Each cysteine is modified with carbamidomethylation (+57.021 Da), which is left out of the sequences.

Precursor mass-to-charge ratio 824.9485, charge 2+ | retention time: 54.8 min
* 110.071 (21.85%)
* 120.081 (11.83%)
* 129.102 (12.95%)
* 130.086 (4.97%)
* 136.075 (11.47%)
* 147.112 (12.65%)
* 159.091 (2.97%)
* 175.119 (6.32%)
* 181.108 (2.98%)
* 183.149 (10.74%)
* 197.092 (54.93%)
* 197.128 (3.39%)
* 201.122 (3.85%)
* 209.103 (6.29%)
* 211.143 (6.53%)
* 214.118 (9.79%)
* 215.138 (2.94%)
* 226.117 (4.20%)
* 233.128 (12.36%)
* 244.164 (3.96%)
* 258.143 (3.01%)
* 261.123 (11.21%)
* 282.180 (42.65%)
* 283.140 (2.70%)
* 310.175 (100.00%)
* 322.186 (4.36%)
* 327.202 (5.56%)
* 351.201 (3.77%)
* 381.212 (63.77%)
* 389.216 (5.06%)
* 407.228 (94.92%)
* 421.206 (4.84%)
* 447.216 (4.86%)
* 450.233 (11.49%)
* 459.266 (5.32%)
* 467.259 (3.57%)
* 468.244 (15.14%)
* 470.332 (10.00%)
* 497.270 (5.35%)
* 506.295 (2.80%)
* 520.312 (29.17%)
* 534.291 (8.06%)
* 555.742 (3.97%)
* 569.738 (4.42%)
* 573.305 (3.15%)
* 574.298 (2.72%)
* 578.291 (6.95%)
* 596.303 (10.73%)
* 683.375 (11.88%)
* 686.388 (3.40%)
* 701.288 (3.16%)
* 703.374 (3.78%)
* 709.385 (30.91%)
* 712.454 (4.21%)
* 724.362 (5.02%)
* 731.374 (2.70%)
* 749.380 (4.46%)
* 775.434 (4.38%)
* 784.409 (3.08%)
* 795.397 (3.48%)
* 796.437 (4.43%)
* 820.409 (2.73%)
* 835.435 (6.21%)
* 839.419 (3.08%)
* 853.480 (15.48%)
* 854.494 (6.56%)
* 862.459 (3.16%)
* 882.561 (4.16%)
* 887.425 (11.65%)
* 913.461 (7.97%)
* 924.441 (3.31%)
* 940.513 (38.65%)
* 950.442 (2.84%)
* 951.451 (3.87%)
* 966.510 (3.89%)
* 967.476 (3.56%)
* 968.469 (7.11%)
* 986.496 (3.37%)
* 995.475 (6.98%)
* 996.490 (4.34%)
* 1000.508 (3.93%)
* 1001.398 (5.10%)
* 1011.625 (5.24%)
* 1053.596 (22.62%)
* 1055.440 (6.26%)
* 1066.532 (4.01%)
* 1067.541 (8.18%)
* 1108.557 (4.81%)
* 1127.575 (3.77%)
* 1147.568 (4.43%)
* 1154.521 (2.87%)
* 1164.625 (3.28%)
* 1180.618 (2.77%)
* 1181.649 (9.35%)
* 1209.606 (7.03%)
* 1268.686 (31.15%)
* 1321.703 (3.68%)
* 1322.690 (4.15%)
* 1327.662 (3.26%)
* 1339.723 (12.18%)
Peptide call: (+42.01)-GPLASQISGLYLPYK (99%)
Modified residues: acetylation on the N-terminus | Formula: C78H121N17O22 | Error: -2.9 ppm | Bond coverage: 13 of 14 | Species: Homo sapiens | Measured neutral mass: 1647.882 Da | Order taken from the database: G9-L10
Peak annotations:
- 129.102: y1-H2O
- 130.086: y1-NH3
- 136.075: imm Y
- 147.112: y1
- 183.149: internal PL-CO
- 197.092: b2
- 201.122: internal IS
- 211.143: internal PL
- 233.128: internal PY-CO
- 258.143: internal ISG
- 261.123: internal PY
- 282.180: a3
- 310.175: b3
- 381.212: b4
- 389.216: y3-H2O
- 407.228: y3
- 421.206: internal SGLY
- 450.233: b5-H2O
- 468.244: b5
- 497.270: internal PLASQ
- 520.312: y4
- 578.291: b6-H2O
- 596.303: b6
- 683.375: y5
- 709.385: b7
- 775.434: y14²⁺
- 835.435: b9-H2O
- 853.480: y7
- 940.513: y8
- 1053.596: y9
- 1164.625: y10-NH3
- 1181.649: y10
- 1268.686: y11
- 1321.703: b13-H2O
- 1322.690: b13-NH3
- 1339.723: b13

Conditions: The sample was taken from Homo sapiens. Proteins were proteolysed with trypsin. Precursor fragmentation: HCD.